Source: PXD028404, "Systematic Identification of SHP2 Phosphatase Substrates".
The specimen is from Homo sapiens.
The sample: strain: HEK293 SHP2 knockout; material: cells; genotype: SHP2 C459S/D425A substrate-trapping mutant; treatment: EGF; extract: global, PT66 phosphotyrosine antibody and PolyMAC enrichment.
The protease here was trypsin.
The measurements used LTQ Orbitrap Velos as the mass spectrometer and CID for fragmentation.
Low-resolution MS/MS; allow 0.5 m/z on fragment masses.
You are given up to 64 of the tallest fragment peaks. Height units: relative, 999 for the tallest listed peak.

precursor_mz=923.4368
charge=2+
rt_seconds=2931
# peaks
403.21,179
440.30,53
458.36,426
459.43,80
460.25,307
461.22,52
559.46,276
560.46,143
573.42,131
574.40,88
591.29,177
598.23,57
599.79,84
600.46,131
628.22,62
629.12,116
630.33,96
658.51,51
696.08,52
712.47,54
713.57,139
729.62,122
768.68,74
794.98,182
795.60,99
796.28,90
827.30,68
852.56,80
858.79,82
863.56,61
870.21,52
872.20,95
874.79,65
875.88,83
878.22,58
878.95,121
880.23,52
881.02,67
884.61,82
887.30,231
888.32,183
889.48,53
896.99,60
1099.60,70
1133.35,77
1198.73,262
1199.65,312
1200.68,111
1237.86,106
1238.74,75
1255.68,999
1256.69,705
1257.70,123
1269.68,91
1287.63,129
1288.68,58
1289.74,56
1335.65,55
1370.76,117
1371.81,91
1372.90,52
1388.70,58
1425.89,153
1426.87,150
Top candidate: EQYGLGPY(ph)EAVTPLTK (almost certain)
Formula: C81H125N18O29P | Calculated monoisotopic mass: 1844.8597 Da | Precursor error: -0.4 ppm | Backbone bonds with an ion: 8 of 15 | Precursor neutral mass: 1844.859 Da | Order taken from the database: E1-Q2, G4-L5, P7-E9, P13-K16
Matched peaks: {"458.36": "y4", "559.46": "y5", "658.51": "y6", "729.62": "y7", "1198.73": "y10", "599.79": "y10++", "1255.68": "y11", "1425.89": "y13", "713.57": "y13++", "794.98": "y14++", "591.29": "b5", "1287.63": "b11", "1388.70": "b12", "440.30": "y4-H2O", "712.47": "y7-NH3", "403.21": "b3-H2O", "460.25": "b4-H2O", "573.42": "b5-H2O", "1099.60": "b9-H2O", "1269.68": "b11-H2O", "459.43": "y4 isotope", "1256.69": "y11 isotope", "1288.68": "b11 isotope", "1426.87": "y13 isotope"}